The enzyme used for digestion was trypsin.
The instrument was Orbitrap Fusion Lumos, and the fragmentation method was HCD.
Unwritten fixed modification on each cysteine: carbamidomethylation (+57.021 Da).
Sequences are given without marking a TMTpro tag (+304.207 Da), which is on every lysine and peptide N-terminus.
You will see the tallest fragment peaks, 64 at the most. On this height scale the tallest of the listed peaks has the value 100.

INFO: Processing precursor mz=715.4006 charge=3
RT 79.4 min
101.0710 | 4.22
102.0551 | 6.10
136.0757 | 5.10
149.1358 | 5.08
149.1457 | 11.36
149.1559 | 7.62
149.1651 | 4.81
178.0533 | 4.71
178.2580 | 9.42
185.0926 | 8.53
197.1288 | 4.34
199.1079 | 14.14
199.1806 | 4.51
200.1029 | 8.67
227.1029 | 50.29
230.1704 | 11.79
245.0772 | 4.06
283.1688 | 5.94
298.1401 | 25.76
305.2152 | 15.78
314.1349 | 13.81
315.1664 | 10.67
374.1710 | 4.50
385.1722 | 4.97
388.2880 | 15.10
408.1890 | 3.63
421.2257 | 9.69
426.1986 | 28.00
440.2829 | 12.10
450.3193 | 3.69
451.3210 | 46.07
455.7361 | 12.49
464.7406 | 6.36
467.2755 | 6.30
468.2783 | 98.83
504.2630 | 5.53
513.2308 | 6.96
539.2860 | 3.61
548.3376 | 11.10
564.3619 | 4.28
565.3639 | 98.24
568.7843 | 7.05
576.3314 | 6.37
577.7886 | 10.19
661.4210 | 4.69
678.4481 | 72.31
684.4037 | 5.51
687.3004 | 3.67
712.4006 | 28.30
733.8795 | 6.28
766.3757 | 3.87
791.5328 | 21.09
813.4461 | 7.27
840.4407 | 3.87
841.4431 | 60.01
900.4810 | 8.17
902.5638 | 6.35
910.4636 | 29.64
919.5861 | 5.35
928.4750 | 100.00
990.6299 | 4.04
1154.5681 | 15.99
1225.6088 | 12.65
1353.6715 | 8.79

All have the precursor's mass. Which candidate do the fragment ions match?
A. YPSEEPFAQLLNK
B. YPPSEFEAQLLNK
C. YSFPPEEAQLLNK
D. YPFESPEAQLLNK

Select D (YPFESPEAQLLNK). Matched b and y ions per candidate: 11 for A, 10 for B, 10 for C and 13 for D.

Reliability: almost certain, 99%
Identified fragments: imm(Q) (101.0710); imm(E) (102.0551); imm(Y) (136.0757); int. SP (185.0926); int. PE-CO (199.1079); int. AQ (200.1029); int. PE (227.1029); int. PEA (298.1401); whole tag (305.2152); int. ESP (314.1349); int. PFE (374.1710); int. SPEA (385.1722); int. PEAQ (426.1986); a1 (440.2829); y1 (451.3210); b1 (468.2783); int. PEAQL (539.2860); y2-NH3 (548.3376); y2 (565.3639); y3-NH3 (661.4210); y3 (678.4481); a3 (684.4037); int. PFESPE (687.3004); b3 (712.4006); y4 (791.5328); a4 (813.4461); b4 (841.4431); a5 (900.4810); y5-NH3 (902.5638); b5-H2O (910.4636); y5 (919.5861); b5 (928.4750); y6 (990.6299); b7 (1154.5681); b8 (1225.6088); b9 (1353.6715)